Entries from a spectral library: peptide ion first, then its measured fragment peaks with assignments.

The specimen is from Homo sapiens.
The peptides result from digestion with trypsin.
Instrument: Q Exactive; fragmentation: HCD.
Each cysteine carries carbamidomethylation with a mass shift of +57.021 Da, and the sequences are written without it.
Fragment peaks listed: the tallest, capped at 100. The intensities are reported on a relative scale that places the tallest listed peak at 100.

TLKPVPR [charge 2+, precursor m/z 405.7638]
101.071;1.13,
101.108;1.20 (immonium K),
110.071;2.68,
120.081;4.68,
129.102;100.00,
130.086;8.72,
143.118;2.31,
147.113;13.79,
175.119;4.67 (y1),
187.144;18.10 (a2),
197.129;1.00 (b2-H2O),
215.139;1.81 (b2),
231.113;7.41,
231.149;2.22,
234.650;1.34 (y4++),
242.186;1.83,
249.123;7.23,
254.653;1.24,
255.145;4.73 (y2-NH3),
258.181;2.12,
259.108;1.40,
259.144;2.40,
263.166;3.67,
272.171;4.17 (y2),
276.170;4.16,
290.184;2.89 (y5-NH3++),
294.181;1.35 (internal-PVP),
298.697;5.76 (y5++),
322.130;1.57,
348.219;4.24,
371.238;1.09 (y3),
387.202;4.21,
468.292;56.64 (y4),
508.299;1.64,
525.324;2.13,
551.198;1.42,
572.362;1.16,
596.386;15.14 (y5)
Estimated probability: 99%

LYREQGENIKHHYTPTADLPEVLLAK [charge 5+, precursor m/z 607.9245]
102.055;2.31 (immonium E),
110.071;5.89 (immonium H),
115.087;5.80,
120.081;6.92,
129.102;15.27 (y1-H2O),
130.086;6.55 (y1-NH3),
136.076;8.09 (immonium Y),
143.082;4.90,
147.113;12.76 (y1),
171.113;4.60 (internal-TP-CO),
175.119;6.69,
181.097;2.90 (internal-TP-H2O),
185.165;4.08 (internal-VL-CO),
199.108;12.95 (internal-TP),
201.123;6.36 (y2-NH3),
213.160;4.19 (internal-VL),
218.150;11.33 (y2),
227.102;17.08 (internal-PE),
227.175;2.85 (internal-LL),
229.118;5.05 (internal-DL),
252.134;3.01 (internal-PTA-H2O),
270.144;2.55 (internal-PTA),
326.171;12.53 (internal-DLP),
326.243;2.92 (internal-VLL),
331.234;11.43 (y3),
342.203;3.30 (internal-EVL),
345.140;2.96,
362.183;3.94,
376.239;4.97 (y7-H2O++),
385.172;29.52 (internal-PTAD),
385.244;82.07 (y7++),
409.237;12.26,
411.260;2.58,
439.254;11.25 (internal-LPEV),
444.318;14.12 (y4),
486.219;7.14,
492.292;12.12,
510.291;2.79,
524.345;3.81,
543.386;22.85 (y5),
552.339;6.82 (internal-PEVLL),
584.624;5.09,
590.297;5.15,
590.628;8.66 (b14+++),
595.381;2.35,
604.339;2.32,
616.976;2.44,
622.979;2.59 (b15+++),
623.313;4.25 (b15+++ M+1),
623.375;5.18 (internal-PEVLLA),
641.989;2.90,
647.330;2.38,
650.657;9.73,
654.416;4.41 (y6-H2O),
656.661;10.61 (b16+++),
665.668;2.29,
665.997;3.26,
667.330;2.89,
672.427;26.55 (y6),
674.336;7.94,
675.849;5.63 (b11-H2O++),
680.340;9.80 (b17+++),
682.361;3.28,
684.856;2.25 (b11++),
704.010;4.68,
712.678;16.66,
718.682;100.00 (b18+++),
720.416;3.82,
733.459;2.54,
739.387;3.34,
741.040;2.35,
747.044;2.86,
750.377;4.98,
753.384;7.30 (b12++),
756.378;12.32 (b19+++),
769.480;67.13 (y7),
786.339;2.85,
817.468;18.71,
820.917;2.60,
832.076;3.52,
834.915;15.62 (b13++),
863.428;5.82,
871.443;2.81,
871.944;3.67,
876.429;18.41,
885.438;40.91 (b14++),
923.399;4.07,
930.547;2.33,
990.461;8.57 (b8),
1020.498;2.98,
1051.495;2.81,
1068.513;2.52 (b18-H2O++),
1069.015;5.28 (b18-NH3++),
1075.546;2.40 (a9),
1077.519;33.72 (b18++),
1103.545;6.94 (b9),
1120.569;2.91,
1134.064;3.45 (b19++),
1231.647;3.42 (b10),
1368.699;2.52 (b11)
Estimated probability: 99%